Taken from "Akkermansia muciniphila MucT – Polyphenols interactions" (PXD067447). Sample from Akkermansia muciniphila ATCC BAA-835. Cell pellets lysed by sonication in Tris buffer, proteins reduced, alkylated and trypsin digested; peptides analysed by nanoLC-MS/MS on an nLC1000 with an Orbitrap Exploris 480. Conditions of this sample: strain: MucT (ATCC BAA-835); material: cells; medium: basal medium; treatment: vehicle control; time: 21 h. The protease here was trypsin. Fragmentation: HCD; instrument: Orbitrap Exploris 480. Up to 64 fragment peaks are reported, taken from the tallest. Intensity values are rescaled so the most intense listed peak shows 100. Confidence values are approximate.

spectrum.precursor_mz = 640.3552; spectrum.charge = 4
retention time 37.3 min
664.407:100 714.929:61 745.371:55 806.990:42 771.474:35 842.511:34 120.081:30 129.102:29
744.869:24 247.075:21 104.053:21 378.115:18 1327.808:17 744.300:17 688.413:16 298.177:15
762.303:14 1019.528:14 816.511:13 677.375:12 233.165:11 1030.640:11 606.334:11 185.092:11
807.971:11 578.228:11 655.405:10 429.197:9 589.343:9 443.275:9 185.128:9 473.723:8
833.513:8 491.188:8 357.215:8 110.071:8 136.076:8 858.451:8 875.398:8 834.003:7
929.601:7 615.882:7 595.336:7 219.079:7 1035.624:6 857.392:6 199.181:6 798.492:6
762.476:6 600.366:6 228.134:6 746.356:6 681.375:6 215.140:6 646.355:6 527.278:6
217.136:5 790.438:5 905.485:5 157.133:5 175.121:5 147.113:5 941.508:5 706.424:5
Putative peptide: MDMISPSIAALTPSLTLKVTNRAK - firm, 99%
Modified residues: none; Molecular formula: C111H196N30O34S2; Theoretical neutral mass: 2557.3972 Da; Bond coverage: 14 of 23; Source protein: Aminotransferase (Amuc_1589, B2ULM2); Residues: 1-24; Measured neutral mass: 2557.392 Da; Residues the ladder does not order: M1-D2, I4-S5, P6-I8, S14-L15, T16-L17, T20-A23
Assigned peaks:
| m/z | ion |
|---|---|
| 104.053 | immonium M |
| 129.102 | y1-18 |
| 147.113 | y1 |
| 157.133 | internal-IA-28 |
| 185.092 | internal-SP |
| 185.128 | internal-IA |
| 215.140 | internal-LT |
| 219.079 | a2 |
| 247.075 | b2 |
| 298.177 | internal-ISP |
| 357.215 | internal-AALT |
| 378.115 | b3 |
| 443.275 | y12^3+ |
| 578.228 | b5 |
| 589.343 | y5 |
| 615.882 | y11^2+ |
| 655.405 | y12-18^2+ |
| 664.407 | y12^2+ |
| 688.413 | y6 |
| 706.424 | y13-17^2+ |
| 714.929 | y13^2+ |
| 744.300 | b7-18 |
| 762.476 | y14-18^2+ |
| 771.474 | y14^2+ |
| 798.492 | y7-18 |
| 806.990 | y15^2+ |
| 816.511 | y7 |
| 833.513 | y16-18^2+ |
| 834.003 | y16-17^2+ |
| 842.511 | y16^2+ |
| 857.392 | b8-18 |
| 875.398 | b8 |
| 1030.640 | y9 |
| 1327.808 | y12 |